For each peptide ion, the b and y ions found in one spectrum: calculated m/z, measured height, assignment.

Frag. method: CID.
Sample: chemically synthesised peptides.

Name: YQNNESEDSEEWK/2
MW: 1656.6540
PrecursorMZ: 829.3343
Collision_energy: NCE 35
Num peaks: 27
292.129 21 b2
333.192 16 y2
406.172 5 b3
461.693 4 y7²⁺
462.235 9 y3
505.209 1 y8²⁺
520.215 6 b4
569.730 2 y9²⁺
591.277 10 y4
649.258 31 b5
678.309 27 y5
683.773 6 y11²⁺
736.290 4 b6
747.803 11 y12²⁺
793.336 39 y6
865.332 6 b7
922.379 22 y7
980.359 11 b8
1009.411 87 y8
1067.391 4 b9
1138.453 29 y9
1196.434 7 b10
1252.496 28 y10
1325.476 13 b11
1366.539 100 y11
1494.598 5 y12
1511.556 14 b12

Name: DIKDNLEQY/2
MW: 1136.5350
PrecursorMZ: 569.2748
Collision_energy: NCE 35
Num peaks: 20
182.081 32 y1
229.118 23 b2
293.645 3 b5²⁺
310.140 48 y2
350.187 1 b6²⁺
357.213 8 b3
414.709 23 b7²⁺
439.182 26 y3
455.219 3 y7²⁺
472.240 8 b4
478.738 66 b8²⁺
511.761 3 y8²⁺
552.266 17 y4
586.283 9 b5
666.309 4 y5
699.367 49 b6
781.336 27 y6
828.410 95 b7
909.431 63 y7
956.468 100 b8

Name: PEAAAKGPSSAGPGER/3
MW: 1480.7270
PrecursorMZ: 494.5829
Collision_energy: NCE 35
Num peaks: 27
175.119 2 y1
227.103 19 b2
229.622 2 y4²⁺
298.140 7 b3
361.183 2 y3
369.177 3 b4
429.209 3 y9²⁺
440.214 5 b5
448.727 2 b10²⁺
457.720 5 y10²⁺
458.236 10 y4
484.246 3 b11²⁺
512.757 1 b12²⁺
515.257 15 y5
521.767 7 y11²⁺
557.286 10 y12²⁺
568.309 3 b6
586.294 5 y6
592.805 24 y13²⁺
625.330 1 b7
628.323 100 y14²⁺
654.315 2 b15²⁺
673.326 4 y7
692.844 46 y15²⁺
760.358 2 y8
857.411 4 y9
914.433 13 y10

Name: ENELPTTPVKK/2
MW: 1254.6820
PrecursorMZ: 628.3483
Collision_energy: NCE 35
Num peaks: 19
244.093 4 b2
275.208 1 y2
373.135 15 b3
374.276 2 y3
385.742 2 y7²⁺
442.284 5 y8²⁺
471.329 11 y4
486.219 7 b4
506.806 3 y9²⁺
555.295 3 b10²⁺
563.827 15 y10²⁺
572.377 4 y5
583.272 2 b5
673.424 3 y6
770.477 100 y7
785.368 2 b7
883.561 13 y8
1012.604 4 y9
1109.584 3 b10

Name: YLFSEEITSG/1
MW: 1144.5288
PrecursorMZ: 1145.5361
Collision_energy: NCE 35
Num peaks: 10
424.223 3 b3
506.246 2 y5
511.255 2 b4
640.298 8 b5
722.320 5 y7
769.340 48 b6
869.389 9 y8
882.424 100 b7
983.472 66 b8
1070.504 67 b9

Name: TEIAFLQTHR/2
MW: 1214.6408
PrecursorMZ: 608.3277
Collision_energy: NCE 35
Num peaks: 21
175.119 2 y1
231.098 33 b2
312.178 9 y2
327.688 1 y5²⁺
344.182 22 b3
401.222 11 y6²⁺
413.226 30 y3
415.219 14 b4
436.741 18 y7²⁺
493.283 100 y8²⁺
541.284 50 y4
557.804 8 y9²⁺
562.287 12 b5
654.368 63 y5
675.371 7 b6
801.437 85 y6
803.430 5 b7
872.474 80 y7
904.477 3 b8
985.558 26 y8
1041.536 8 b9